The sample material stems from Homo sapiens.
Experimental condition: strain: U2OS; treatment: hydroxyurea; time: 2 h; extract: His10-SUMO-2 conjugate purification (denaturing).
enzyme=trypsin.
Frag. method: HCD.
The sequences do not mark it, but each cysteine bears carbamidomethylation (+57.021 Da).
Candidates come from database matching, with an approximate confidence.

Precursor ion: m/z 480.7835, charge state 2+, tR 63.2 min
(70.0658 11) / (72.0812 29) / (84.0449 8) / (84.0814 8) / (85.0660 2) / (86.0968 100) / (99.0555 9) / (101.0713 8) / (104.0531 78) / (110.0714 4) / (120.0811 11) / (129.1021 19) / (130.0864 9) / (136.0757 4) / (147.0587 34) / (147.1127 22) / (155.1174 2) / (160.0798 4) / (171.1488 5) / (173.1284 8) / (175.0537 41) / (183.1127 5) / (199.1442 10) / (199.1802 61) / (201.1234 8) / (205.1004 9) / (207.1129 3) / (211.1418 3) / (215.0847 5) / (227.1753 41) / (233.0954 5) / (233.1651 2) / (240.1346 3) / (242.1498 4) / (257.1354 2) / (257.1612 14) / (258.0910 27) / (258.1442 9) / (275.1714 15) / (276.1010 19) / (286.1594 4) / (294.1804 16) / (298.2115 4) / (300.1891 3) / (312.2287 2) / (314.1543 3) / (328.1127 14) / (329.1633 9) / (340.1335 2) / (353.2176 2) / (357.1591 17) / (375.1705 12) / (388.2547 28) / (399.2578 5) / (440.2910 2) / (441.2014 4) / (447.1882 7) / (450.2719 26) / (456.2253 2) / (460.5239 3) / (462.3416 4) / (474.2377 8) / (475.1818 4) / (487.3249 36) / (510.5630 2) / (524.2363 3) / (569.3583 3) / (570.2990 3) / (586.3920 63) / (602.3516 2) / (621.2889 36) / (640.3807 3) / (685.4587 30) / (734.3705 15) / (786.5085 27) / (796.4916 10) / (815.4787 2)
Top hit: (carb)-MTVVVLQK
Match probability: 99%
Monoisotopic mass: 959.5474 Da | Mass error: +5.3 ppm | Protein match: Zinc finger protein 644 (ZNF644, Q9H582) | Residues: 836-843 | Protein's organism: Homo sapiens
Peak identities: 72.0812 immonium V, 84.0449 immonium Q-NH3, 84.0814 immonium K-NH3, 86.0968 immonium L/I, 101.0713 immonium Q, 104.0531 immonium M, 129.1021 y1-H2O, 130.0864 y1-NH3, 147.0587 a1, 147.1127 y1, 171.1488 int. VV-CO, 173.1284 int. TV-CO, 175.0537 b1, 183.1127 int. TV-H2O, 199.1442 int. VV, 201.1234 int. TV, 242.1498 int. LQ, 257.1612 y2-H2O, 258.0910 b2-H2O, 258.1442 y2-NH3, 275.1714 y2, 276.1010 b2, 298.2115 int. VVV, 300.1891 int. TVV, 312.2287 int. VVL, 357.1591 b3-H2O, 375.1705 b3, 388.2547 y3, 399.2578 int. TVVV, 456.2253 b4-H2O, 474.2377 b4, 487.3249 y4, 586.3920 y5, 685.4587 y6, 786.5085 y7